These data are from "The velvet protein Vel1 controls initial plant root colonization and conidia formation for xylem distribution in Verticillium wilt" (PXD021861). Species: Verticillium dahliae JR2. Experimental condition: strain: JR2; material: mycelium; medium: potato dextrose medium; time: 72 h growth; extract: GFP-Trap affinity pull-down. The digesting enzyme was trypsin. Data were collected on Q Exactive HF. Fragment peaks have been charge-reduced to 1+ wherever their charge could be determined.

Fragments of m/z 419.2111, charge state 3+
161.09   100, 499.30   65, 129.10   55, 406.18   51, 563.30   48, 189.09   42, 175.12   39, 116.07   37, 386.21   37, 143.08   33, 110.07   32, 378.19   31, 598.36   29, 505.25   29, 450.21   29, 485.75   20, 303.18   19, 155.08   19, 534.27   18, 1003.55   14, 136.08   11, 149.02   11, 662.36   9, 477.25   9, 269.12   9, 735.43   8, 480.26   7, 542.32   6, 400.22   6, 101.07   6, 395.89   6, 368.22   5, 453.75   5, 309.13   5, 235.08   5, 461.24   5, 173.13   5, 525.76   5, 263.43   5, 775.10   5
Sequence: TSPGNHVIM(+15.99)GAR
Probability: 99%
Elemental formula: C51H86N18O17S
Calculated monoisotopic mass: 1254.6139 Da
Share of listed intensity explained: 72%
Bonds covered: 8 of 11
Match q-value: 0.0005
Protein match: Short chain dehydrogenase (BJF96_g10302, A0AA45AH17)
Protein positions: 28-39
Species: Verticillium dahliae
Measured neutral mass: 1254.611 Da
Assignments: {"H immonium": 110.07, "int. PG": 155.08, "a2": 161.09, "y1": 175.12, "b2": 189.09, "int. PGN": 269.12, "y3": 303.18, "int. GNH": 309.13, "y7-CH4SO 2+": 368.22, "y4-CH4SO": 386.21, "y7 2+": 400.22, "int. PGNH": 406.18, "y4": 450.21, "y9-CH4SO 2+": 453.75, "y9 2+": 485.75, "y5-CH4SO": 499.30, "int. PGNHV": 505.25, "y10-NH3 2+": 525.76, "y10 2+": 534.27, "y5": 563.30, "y6-CH4SO": 598.36, "y6": 662.36, "y10-CH4SO": 1003.55}